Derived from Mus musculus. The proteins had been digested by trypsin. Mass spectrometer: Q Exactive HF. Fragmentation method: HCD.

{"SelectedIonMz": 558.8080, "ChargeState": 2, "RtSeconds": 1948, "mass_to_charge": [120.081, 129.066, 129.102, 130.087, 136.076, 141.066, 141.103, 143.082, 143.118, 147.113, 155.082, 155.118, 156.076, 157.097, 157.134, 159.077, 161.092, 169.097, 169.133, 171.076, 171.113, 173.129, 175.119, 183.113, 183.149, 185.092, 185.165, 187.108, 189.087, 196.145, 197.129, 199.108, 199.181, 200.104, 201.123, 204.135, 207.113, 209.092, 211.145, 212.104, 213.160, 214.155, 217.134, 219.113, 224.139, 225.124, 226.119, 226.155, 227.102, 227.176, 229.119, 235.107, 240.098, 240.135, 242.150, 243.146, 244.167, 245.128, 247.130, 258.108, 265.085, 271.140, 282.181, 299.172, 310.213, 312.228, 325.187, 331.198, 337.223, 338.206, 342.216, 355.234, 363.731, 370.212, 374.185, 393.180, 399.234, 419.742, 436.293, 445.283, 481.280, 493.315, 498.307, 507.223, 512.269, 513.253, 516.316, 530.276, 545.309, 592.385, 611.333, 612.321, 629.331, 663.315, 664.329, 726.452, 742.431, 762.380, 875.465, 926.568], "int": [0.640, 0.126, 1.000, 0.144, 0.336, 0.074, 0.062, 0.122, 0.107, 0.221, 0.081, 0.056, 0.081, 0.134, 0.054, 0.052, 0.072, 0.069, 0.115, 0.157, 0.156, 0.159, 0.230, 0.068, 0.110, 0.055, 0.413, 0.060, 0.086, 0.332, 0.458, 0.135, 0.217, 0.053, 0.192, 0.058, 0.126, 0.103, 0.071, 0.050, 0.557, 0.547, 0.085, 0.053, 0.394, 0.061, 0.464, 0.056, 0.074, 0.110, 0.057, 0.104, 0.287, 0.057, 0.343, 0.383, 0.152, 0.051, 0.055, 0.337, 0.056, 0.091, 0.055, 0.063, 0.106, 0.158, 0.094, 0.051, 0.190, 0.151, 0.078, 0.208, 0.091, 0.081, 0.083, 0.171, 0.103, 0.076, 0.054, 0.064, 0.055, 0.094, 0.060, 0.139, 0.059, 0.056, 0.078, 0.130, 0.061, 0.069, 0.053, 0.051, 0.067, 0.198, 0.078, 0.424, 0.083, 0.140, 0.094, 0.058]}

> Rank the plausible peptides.
QLIVGVNKMD, 0.99

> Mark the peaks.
{"y_2 +MD": 265.09, "y_3 +K": 393.18, "y_4 +N": 507.22, "y_6 +GV": 663.32, "y_7 +V": 762.38, "y_8 +I": 875.47, "b_2 +QL": 242.15, "b_3 +I": 355.23, "b_2-18": 224.14, "b_2-17": 225.12, "b_3-18": 337.22, "b_3-17": 338.21, "b_4-18": 436.29, "b_5-18": 493.32, "b_6-18": 592.39, "a_2": 214.16}

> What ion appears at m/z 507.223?
m/z 507.223 is y_4: the last 4 residues (NKMD), charge 1+.

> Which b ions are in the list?
b2 and b3.

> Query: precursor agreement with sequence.
Compared with the calculated m/z (558.8077), the error amounts to +0.5 ppm.